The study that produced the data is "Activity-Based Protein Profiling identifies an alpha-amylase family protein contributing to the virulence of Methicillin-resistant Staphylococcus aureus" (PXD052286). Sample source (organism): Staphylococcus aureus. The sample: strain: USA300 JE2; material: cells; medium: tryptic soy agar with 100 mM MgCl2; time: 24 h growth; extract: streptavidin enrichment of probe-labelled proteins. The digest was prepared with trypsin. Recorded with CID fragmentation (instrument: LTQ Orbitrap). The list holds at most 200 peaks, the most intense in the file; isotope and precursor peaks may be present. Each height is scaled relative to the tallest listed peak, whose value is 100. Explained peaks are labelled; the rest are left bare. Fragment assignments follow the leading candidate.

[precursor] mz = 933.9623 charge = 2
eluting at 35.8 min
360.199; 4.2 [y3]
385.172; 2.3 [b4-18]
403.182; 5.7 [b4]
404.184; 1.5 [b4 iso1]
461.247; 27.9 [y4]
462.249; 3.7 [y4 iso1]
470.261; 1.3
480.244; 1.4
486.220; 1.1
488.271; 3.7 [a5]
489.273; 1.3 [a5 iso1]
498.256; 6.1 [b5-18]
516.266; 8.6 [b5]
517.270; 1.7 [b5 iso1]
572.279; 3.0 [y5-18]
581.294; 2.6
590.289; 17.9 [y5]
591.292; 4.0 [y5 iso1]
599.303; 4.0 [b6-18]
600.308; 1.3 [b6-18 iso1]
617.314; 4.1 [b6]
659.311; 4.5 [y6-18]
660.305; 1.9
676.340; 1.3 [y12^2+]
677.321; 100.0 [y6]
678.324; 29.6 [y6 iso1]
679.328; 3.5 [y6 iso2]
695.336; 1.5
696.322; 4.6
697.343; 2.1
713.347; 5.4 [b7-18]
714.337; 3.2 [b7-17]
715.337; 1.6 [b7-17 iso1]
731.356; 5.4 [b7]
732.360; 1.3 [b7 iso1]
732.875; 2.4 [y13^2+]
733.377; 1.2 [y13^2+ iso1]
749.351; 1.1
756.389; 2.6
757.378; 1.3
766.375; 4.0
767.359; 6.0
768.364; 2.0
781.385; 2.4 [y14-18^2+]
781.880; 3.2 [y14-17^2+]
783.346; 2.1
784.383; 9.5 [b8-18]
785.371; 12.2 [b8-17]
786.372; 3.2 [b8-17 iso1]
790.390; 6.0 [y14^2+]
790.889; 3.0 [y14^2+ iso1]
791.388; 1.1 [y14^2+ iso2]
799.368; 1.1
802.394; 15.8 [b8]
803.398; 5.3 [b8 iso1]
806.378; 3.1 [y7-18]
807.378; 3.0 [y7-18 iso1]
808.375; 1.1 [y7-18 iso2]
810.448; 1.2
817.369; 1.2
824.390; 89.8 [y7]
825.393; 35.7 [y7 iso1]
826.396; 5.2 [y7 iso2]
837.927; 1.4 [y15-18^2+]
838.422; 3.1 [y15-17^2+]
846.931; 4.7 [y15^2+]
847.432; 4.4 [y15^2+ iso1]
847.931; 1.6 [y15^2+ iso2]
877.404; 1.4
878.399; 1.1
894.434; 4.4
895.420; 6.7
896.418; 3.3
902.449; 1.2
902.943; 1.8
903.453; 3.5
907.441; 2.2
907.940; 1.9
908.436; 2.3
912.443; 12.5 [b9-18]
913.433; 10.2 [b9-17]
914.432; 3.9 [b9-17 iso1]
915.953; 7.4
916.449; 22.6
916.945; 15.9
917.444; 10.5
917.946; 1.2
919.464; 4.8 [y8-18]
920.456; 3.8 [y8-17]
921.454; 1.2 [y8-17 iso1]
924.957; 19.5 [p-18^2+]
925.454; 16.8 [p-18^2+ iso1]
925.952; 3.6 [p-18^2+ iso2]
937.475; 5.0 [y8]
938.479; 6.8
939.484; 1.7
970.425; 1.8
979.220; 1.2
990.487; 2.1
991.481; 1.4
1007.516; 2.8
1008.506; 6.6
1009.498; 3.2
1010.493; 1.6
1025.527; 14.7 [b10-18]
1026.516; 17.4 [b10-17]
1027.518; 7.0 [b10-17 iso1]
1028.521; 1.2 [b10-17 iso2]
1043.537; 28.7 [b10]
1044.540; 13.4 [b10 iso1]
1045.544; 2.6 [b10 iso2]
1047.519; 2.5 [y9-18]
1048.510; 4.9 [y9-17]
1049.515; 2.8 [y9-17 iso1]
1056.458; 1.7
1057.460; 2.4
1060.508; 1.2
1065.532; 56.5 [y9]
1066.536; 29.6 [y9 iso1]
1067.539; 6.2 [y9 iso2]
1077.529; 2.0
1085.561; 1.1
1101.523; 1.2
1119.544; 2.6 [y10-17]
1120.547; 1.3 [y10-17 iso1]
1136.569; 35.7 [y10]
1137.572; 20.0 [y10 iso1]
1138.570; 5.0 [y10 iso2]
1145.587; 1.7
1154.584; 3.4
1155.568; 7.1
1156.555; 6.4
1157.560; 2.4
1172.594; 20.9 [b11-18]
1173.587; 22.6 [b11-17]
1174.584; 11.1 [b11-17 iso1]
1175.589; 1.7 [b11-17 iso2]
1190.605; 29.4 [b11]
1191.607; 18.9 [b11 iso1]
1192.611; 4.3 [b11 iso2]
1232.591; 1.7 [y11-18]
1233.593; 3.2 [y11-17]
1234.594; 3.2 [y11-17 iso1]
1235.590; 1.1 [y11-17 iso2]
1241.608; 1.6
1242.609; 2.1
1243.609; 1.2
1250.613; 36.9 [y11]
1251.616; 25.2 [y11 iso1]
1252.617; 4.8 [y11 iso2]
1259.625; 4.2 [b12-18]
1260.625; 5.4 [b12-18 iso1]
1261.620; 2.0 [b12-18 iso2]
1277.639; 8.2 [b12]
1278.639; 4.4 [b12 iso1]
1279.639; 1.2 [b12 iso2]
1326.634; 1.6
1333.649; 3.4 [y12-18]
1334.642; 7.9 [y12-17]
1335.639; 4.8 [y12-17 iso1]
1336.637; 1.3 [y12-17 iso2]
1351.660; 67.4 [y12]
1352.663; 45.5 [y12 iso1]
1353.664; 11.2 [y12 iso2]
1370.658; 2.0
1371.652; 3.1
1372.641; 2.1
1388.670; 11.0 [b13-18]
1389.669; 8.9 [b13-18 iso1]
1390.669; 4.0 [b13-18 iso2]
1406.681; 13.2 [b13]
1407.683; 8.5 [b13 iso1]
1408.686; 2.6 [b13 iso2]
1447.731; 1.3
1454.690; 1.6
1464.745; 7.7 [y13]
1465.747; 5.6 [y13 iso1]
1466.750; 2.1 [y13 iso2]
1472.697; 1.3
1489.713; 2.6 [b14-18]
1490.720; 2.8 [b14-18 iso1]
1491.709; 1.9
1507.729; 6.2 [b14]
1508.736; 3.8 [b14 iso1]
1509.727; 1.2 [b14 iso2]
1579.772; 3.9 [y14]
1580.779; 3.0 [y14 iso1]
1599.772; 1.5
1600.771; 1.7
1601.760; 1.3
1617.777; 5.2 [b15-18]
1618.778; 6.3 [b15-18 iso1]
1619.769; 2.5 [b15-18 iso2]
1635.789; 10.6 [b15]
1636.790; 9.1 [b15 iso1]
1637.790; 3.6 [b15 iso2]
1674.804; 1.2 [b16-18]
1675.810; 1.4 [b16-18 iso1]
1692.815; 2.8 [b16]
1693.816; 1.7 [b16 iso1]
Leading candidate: SSIDITNAQLFSETQGR - high
Modified residues: none; Elemental formula: C78H127N23O30; Theoretical neutral mass: 1865.9119 Da; Matched intensity: 86%; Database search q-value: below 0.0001; Protein's organism: Staphylococcus aureus; Precursor neutral mass: 1865.910 Da